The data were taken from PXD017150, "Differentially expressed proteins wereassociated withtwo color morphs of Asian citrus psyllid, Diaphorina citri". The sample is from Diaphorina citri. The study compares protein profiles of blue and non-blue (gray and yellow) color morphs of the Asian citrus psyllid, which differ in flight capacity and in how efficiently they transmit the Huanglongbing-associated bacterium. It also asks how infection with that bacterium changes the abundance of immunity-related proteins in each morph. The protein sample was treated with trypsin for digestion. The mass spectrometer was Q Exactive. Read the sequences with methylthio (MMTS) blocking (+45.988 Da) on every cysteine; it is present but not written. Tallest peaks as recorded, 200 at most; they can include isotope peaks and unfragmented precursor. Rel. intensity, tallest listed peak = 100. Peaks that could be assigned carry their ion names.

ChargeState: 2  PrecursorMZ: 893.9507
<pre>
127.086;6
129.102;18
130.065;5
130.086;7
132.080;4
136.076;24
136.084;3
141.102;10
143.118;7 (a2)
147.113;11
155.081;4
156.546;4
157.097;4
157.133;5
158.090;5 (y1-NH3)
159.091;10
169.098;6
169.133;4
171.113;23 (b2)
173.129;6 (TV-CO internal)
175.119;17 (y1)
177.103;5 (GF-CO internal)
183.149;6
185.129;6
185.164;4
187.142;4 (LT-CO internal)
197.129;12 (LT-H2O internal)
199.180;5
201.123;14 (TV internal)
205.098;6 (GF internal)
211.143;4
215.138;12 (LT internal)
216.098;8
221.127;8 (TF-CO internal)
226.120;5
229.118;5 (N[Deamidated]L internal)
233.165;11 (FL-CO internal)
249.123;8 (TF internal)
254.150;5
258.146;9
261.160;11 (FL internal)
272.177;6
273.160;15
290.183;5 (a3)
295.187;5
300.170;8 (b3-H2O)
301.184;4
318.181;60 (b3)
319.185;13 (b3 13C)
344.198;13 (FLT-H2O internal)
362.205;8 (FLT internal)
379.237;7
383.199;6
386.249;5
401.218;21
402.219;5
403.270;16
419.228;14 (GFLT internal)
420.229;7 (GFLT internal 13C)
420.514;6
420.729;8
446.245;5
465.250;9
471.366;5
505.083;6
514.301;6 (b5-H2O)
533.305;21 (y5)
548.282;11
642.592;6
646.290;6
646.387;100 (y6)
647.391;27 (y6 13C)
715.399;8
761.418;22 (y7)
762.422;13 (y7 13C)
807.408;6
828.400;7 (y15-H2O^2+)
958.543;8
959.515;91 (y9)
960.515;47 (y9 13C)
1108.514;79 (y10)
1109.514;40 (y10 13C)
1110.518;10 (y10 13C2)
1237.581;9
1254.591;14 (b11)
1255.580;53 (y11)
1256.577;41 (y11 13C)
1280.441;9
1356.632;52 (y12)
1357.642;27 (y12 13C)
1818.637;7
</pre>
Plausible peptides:
1) LGFLTFCPTN[Deamidated]LGTTVR (firm)
PTMs: deamidation on N10; Bond coverage: 10 of 15; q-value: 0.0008; Residues the ladder does not order: L1-G2, P8-T9, G12-V15